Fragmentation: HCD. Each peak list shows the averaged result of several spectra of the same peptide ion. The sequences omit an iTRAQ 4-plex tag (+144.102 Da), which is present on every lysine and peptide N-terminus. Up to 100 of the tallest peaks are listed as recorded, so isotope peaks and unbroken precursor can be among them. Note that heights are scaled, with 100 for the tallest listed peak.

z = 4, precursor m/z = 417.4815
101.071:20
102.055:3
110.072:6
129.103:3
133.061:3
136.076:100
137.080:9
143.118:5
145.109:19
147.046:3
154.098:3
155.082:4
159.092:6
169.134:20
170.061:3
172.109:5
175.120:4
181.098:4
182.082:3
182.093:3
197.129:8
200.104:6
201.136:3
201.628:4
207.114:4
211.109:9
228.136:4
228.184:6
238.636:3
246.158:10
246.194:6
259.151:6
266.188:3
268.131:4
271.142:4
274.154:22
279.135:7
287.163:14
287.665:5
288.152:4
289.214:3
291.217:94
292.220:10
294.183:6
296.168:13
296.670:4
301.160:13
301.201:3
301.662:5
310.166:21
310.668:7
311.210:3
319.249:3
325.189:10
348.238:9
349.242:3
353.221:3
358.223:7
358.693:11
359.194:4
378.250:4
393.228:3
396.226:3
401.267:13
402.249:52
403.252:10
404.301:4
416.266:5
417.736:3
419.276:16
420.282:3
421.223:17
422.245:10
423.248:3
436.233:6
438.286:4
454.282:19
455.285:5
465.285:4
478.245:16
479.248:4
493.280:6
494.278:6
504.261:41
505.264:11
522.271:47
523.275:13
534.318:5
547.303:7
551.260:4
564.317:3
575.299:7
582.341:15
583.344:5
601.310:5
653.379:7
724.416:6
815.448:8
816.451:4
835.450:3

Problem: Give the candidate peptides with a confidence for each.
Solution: EFTPPVQAAYQK
Conf.: 0.99

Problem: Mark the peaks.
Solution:
- 136.076: imm Y
- 291.217: y1
- 402.249: y2-17
- 522.271: b3
- 504.261: b3-18
- 274.154: b1
- 101.071: imm Q
- 169.134: int. PV-28
- 145.109: tag ion
- 421.223: b2
- 419.276: y2
- 582.341: y3
- 287.163: y9^4
- 401.267: y2-18
- 523.275: b3 M+1
- 505.264: b3-18 M+1
- 246.158: a1
- 422.245: int. PPVQ
- 403.252: y2-17 M+1
- 292.220: y1 M+1
- 325.189: int. PVQ
- 137.080: imm Y M+1
- 815.448: b6
- 197.129: int. PV
- 653.379: y4
- 200.104: int. QA
- 493.280: int. PPVQA
- 724.416: y5
- 294.183: int. PPV
- 172.109: int. QA-28
- 601.310: b4-18
- 583.344: y3 M+1
- 228.136: int. VQ
- 816.451: b6 M+1
- 201.628: y2-17^2
- 271.142: int. QAA
- 835.450: y6-17
- 393.228: a2
- 564.317: int. PPVQAA
- 396.226: int. PVQA
- 102.055: imm E
- 423.248: int. PPVQ M+1
- 420.282: y2 M+1